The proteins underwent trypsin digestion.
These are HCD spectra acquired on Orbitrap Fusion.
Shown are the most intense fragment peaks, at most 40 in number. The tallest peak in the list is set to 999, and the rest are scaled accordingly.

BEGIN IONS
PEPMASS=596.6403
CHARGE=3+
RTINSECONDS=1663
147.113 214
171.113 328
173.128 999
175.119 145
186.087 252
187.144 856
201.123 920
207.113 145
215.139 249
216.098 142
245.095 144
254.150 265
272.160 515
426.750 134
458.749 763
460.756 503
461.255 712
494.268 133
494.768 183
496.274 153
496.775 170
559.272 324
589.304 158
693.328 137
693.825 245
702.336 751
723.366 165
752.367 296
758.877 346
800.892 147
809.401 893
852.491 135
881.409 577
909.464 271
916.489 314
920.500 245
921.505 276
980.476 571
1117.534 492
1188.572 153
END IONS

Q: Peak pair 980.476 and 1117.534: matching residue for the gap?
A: The gap comes to 137.058. The residue that fits is histidine (H), residue mass 137.059.

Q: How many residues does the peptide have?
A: It has 16 residues.

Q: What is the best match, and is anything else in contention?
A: GITINTAHVEYQTANR (secure)

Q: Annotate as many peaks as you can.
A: 175.12 y1, 589.30 y5, 752.37 y6, 881.41 y7, 980.48 y8, 1117.53 y9, 559.27 y9++, 1188.57 y10, 702.34 y12++, 758.88 y13++, 809.40 y14++, 171.11 b2, 272.16 b3, 693.33 y12-H2O++, 693.83 y12-NH3++, 800.89 y14-NH3++, 254.15 b3-H2O, 186.09 int AN, 187.14 int IT-CO, 215.14 int IT, 216.10 int NT

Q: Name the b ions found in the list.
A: b2 and b3.

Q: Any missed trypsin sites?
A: The peptide contains none.

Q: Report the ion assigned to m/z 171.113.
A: The ion b2 accounts for m/z 171.113: the first 2 residues (GI), charge 1+.

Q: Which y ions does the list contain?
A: y1, y5, y6, y7, y8, y9, y10, y12, y13 and y14.